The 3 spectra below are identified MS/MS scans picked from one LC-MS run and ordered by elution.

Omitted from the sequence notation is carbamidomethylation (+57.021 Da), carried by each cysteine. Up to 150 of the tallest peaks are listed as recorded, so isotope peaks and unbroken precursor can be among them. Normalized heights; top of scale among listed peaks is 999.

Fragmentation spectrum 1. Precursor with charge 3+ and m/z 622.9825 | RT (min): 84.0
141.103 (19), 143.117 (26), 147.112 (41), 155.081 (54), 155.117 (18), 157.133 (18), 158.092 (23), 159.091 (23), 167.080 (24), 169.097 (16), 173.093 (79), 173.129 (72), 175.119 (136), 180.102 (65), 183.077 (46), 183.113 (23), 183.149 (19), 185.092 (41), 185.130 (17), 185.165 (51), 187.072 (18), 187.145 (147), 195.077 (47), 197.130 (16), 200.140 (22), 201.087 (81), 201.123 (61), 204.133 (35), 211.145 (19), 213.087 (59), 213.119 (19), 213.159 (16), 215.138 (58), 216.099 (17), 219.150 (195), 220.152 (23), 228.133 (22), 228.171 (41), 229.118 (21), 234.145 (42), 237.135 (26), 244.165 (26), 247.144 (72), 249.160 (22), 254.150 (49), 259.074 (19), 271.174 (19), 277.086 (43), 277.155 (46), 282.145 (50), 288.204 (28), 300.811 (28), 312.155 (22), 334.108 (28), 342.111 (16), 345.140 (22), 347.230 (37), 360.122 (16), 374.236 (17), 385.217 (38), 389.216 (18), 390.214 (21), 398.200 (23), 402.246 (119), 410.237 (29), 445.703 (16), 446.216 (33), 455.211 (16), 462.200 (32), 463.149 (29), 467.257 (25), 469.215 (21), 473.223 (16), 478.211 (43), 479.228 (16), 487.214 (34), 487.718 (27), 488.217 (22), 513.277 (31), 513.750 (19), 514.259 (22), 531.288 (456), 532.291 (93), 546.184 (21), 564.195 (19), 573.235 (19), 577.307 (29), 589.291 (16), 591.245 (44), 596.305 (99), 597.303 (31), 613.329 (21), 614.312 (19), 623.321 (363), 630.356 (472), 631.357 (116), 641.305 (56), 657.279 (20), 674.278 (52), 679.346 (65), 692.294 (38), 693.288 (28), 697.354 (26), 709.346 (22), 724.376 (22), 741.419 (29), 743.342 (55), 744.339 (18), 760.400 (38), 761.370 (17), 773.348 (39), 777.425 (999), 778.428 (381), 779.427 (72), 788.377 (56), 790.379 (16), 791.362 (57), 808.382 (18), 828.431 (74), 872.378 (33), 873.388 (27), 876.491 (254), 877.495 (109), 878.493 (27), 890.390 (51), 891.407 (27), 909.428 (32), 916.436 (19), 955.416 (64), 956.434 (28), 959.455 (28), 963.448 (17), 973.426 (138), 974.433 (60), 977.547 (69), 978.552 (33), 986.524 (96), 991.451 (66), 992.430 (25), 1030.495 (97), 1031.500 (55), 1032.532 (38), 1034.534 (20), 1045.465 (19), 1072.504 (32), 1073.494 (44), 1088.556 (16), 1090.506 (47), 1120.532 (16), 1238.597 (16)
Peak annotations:
m/z 777.425: y6
m/z 630.356: y5
m/z 531.288: y4
m/z 778.428: y6 isotope
m/z 876.491: y7
m/z 219.150: internal VF-CO
m/z 973.426: b9-H2O
m/z 175.119: y1
m/z 402.246: y3
m/z 631.357: y5 isotope
m/z 877.495: y7 isotope
m/z 596.305: b6-H2O
m/z 532.291: y4 isotope
m/z 201.087: b2
m/z 173.093: a2
m/z 247.144: internal VF
m/z 779.427: y6 2nd isotope
m/z 173.129: internal TV-CO
m/z 977.547: y8
m/z 991.451: b9
m/z 201.123: internal TV
m/z 974.433: b9-H2O isotope
m/z 743.342: b7-H2O
m/z 890.390: b8
m/z 282.145: b3-H2O
m/z 1090.506: b10
m/z 183.077: b2-H2O
m/z 1073.494: b10-NH3
m/z 277.086: internal EM(ox)
m/z 228.171: internal VK
m/z 385.217: y3-NH3
m/z 760.400: y6-NH3
m/z 487.214: b9-H2O++
m/z 872.378: b8-H2O
m/z 978.552: y8 isotope
m/z 462.200: internal KGEM(ox)
m/z 1072.504: b10-H2O
m/z 513.277: y4-H2O
m/z 410.237: b4-H2O
m/z 463.149: internal GEM(ox)E
m/z 334.108: internal GEM(ox)
m/z 288.204: y2
m/z 487.718: b9-H2O++ isotope
m/z 878.493: y7 2nd isotope
m/z 873.388: b8-H2O isotope
m/z 697.354: b7-CH4SO
m/z 467.257: b5-H2O
m/z 158.092: y1-NH3
m/z 183.113: internal TV-H2O
m/z 220.152: internal VF-CO isotope
m/z 228.133: internal NL
m/z 200.140: internal NL-CO
m/z 514.259: y4-NH3
m/z 488.217: b9-H2O++ 2nd isotope
m/z 229.118: internal VE
m/z 613.329: y5-NH3
m/z 259.074: internal EM(ox)-H2O
m/z 614.312: b6
m/z 271.174: y2-NH3
m/z 187.072: internal GE
m/z 389.216: y6++
m/z 963.448: a9
m/z 790.379: b14++
m/z 445.703: b8++
Peptide: EAVKGEM(ox)ETVFVENLR
Match confidence: 0.99
Alternatives: nothing close
Theoretical neutral mass: 1865.9193 Da
Intensity explained: 63%
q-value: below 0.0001

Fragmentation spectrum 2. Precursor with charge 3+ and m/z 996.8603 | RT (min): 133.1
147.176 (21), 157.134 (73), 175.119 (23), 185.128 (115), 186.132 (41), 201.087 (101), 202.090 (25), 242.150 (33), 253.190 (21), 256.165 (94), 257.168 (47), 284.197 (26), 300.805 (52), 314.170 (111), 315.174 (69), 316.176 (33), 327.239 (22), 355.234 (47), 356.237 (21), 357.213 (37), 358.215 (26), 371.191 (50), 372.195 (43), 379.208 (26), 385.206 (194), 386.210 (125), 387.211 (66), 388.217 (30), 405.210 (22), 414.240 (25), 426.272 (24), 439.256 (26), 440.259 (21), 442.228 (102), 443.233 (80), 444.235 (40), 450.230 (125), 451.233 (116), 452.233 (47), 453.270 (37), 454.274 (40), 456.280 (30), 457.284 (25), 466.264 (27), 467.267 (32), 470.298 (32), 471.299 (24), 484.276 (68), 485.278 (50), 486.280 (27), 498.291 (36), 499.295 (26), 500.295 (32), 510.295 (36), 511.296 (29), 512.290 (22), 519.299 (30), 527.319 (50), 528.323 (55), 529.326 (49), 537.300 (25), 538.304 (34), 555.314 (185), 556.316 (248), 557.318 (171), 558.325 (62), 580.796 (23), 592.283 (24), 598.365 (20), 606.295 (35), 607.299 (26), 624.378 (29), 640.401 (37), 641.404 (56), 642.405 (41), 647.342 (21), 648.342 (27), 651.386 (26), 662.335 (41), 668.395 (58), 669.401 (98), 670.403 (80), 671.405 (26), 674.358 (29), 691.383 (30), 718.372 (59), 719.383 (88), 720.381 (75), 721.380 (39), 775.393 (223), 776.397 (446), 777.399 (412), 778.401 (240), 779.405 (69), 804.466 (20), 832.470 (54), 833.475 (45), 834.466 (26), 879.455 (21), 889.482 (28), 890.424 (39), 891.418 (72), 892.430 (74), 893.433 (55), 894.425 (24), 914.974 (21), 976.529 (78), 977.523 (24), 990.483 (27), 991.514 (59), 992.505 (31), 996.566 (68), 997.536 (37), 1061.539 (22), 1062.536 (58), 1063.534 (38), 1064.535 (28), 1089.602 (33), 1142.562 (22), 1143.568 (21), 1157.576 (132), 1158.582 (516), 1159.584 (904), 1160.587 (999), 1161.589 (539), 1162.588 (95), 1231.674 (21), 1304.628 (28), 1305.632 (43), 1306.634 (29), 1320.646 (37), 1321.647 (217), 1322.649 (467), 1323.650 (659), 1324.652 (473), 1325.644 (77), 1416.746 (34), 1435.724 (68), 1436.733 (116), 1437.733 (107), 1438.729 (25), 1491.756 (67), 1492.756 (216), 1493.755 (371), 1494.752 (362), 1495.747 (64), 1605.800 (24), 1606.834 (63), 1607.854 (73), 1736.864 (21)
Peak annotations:
m/z 776.397: y7
m/z 777.399: y7 isotope
m/z 778.401: y7 2nd isotope
m/z 976.529: y9
m/z 779.405: y7 3rd isotope
m/z 1416.746: b14
m/z 242.150: b2
m/z 1089.602: y10
m/z 889.482: y8
m/z 379.208: b3
m/z 592.283: y5
m/z 175.119: y1
m/z 1231.674: y12
m/z 914.974: b19++
m/z 879.455: b18++
Peptide: IQHGETVLIHSGSGGVGQAAISIALSLGCR
Match confidence: 0.90
Alternatives: nothing close
Theoretical neutral mass: 2987.5611 Da
Intensity explained: 11%
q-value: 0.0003

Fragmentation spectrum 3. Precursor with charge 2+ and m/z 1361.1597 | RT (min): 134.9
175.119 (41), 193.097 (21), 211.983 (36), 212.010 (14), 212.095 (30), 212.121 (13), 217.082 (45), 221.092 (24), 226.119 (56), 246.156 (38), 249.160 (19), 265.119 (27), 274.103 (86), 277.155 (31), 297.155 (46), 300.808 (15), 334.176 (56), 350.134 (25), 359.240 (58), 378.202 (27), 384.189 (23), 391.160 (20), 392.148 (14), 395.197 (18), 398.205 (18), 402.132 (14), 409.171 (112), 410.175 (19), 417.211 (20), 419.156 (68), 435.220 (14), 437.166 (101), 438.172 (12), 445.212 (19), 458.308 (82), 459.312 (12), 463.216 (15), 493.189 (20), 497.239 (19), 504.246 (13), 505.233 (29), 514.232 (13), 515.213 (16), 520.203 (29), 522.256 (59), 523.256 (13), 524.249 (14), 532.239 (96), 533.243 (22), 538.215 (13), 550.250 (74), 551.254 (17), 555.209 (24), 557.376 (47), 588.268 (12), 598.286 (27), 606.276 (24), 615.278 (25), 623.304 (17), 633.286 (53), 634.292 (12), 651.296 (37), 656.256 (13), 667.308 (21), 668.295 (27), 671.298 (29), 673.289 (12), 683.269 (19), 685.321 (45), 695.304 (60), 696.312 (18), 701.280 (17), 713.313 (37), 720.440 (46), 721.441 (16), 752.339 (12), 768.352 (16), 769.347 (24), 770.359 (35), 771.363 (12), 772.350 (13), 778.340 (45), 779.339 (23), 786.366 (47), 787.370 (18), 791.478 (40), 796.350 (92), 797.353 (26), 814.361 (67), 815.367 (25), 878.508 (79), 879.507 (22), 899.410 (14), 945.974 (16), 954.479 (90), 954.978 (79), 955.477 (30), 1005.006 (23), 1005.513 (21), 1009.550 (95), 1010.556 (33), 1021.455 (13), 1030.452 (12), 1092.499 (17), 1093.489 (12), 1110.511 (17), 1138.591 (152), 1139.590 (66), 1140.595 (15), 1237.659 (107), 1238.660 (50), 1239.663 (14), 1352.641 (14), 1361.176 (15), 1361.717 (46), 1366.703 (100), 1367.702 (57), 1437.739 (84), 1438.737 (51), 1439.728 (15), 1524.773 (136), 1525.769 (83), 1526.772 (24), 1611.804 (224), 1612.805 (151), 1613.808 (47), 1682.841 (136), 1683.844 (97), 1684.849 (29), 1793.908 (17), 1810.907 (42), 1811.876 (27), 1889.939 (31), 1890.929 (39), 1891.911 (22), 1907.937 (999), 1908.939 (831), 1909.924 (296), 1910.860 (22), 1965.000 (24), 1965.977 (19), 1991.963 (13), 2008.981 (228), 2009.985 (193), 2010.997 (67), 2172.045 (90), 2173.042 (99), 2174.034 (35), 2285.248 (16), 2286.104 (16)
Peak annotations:
m/z 1907.937: y18
m/z 1908.939: y18 isotope
m/z 1611.804: y15
m/z 1138.591: y10
m/z 1612.805: y15 isotope
m/z 1524.773: y14
m/z 1682.841: y16
m/z 409.171: a4
m/z 1237.659: y11
m/z 437.166: b4
m/z 1366.703: y12
m/z 2173.042: y20 isotope
m/z 1683.844: y16 isotope
m/z 532.239: b5-H2O
m/z 1009.550: y9
m/z 796.350: b7-H2O
m/z 954.479: y18++
m/z 2172.045: y20
m/z 274.103: b3
m/z 1437.739: y13
m/z 1525.769: y14 isotope
m/z 458.308: y4
m/z 878.508: y8
m/z 954.978: y18++ isotope
m/z 550.250: b5
m/z 419.156: b4-H2O
m/z 814.361: b7
m/z 1139.590: y10 isotope
m/z 695.304: b6-H2O
m/z 522.256: a5
m/z 359.240: y3
m/z 1367.702: y12 isotope
m/z 226.119: internal PQ
m/z 334.176: internal GYL
m/z 1438.737: y13 isotope
m/z 1238.660: y11 isotope
m/z 786.366: a7
m/z 557.376: y5
m/z 1613.808: y15 2nd isotope
m/z 297.155: internal PQA
m/z 720.440: y6
m/z 217.082: b2
m/z 685.321: a6
m/z 1810.907: y17
m/z 175.119: y1
m/z 791.478: y7
m/z 1890.929: y18-H2O isotope
m/z 246.156: y2
m/z 713.313: b6
m/z 2174.034: y20 2nd isotope
m/z 1010.556: y9 isotope
m/z 277.155: internal YL
m/z 1889.939: y18-H2O
m/z 955.477: y18++ 2nd isotope
m/z 1684.849: y16 2nd isotope
m/z 378.202: internal LYT
m/z 265.119: internal YT
m/z 797.353: b7-H2O isotope
m/z 350.134: internal EGY
m/z 815.367: b7 isotope
m/z 1526.772: y14 2nd isotope
m/z 221.092: internal GY
m/z 384.189: internal PQAS
m/z 1005.006: y19++
m/z 533.243: b5-H2O isotope
m/z 879.507: y8 isotope
m/z 1005.513: y19++ isotope
m/z 193.097: internal GY-CO
m/z 249.160: internal YL-CO
m/z 410.175: a4 isotope
m/z 497.239: internal GYLY
m/z 398.205: internal TPQA
m/z 696.312: b6-H2O isotope
m/z 787.370: a7 isotope
m/z 1092.499: b10-H2O
m/z 1110.511: b10
m/z 551.254: b5 isotope
m/z 721.441: y6 isotope
m/z 945.974: y18-NH3++
m/z 1140.595: y10 2nd isotope
m/z 463.216: internal EGYL
m/z 1439.728: y13 2nd isotope
m/z 1352.641: p-NH3++
m/z 1239.663: y11 2nd isotope
m/z 1021.455: b9-H2O
m/z 523.256: a5 isotope
m/z 1991.963: y19-NH3
m/z 1093.489: b10-NH3
m/z 438.172: b4 isotope
m/z 459.312: y4 isotope
Peptide: SEGYLYTPQASSAEVEMSAYVVLAR
Match confidence: 0.99
Alternatives: nothing close
Theoretical neutral mass: 2720.3003 Da
Intensity explained: 76%
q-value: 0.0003

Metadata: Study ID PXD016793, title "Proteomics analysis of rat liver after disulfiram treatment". The sample derives from Rattus norvegicus. The sample: strain: Sprague-Dawley; material: liver; treatment: disulfiram; dose: 100 mg/kg body weight; medium: standard diet; time: 12 weeks. The digestion used trypsin. Fragmentation was carried out by HCD, with Q Exactive as the instrument.